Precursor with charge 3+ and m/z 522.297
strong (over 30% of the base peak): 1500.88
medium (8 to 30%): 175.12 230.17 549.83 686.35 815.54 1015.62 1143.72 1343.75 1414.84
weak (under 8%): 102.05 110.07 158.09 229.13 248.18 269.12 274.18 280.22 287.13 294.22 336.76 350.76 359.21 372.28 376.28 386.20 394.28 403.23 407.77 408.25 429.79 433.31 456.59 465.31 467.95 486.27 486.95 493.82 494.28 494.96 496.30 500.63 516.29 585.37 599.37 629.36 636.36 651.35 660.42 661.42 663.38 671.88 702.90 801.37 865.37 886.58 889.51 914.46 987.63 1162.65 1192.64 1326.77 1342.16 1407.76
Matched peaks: b3 at 815.54; b5 at 1015.62; y1 at 175.12; y6-64 at 686.35; tag ion at 230.17; a5 at 987.63; b8-64 at 1326.77; b6 at 1162.65; b4 at 886.58; y4-64 at 486.27; y7-64 at 801.37; b1^2 at 294.22; b2^2 at 350.76; parent-18^3 at 516.29; y8-64 at 914.46; y2-17 at 287.13; y7 at 865.37; y3-17 at 386.20; immonium E at 102.05; y3 at 403.23; y1-17 at 158.09
Possible sequences:
1. (+229.16)-K(+229.16)IDAEM(+15.99)VER - 0.99
Modified residues: a TMT 6/10/11-plex tag on the N-terminus, a TMT 6/10/11-plex tag on K1 and oxidation on M6
Molecular formula: C61[13C]8H119N15[15N]2O21S
Monoisotopic mass: 1563.8696 Da
Matched intensity: 35%
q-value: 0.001
From protein: Uridine 5'-monophosphate synthase (UMPS, A0A8C0Z612)
Residues: 188-196
Order not shown by the fragments: V7-E8

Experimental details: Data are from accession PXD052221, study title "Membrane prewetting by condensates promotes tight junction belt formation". The specimen is from Canis lupus familiaris. Sample conditions: strain: MDCK-II. Proteolysis: trypsin. MS instrument: Orbitrap Fusion Lumos.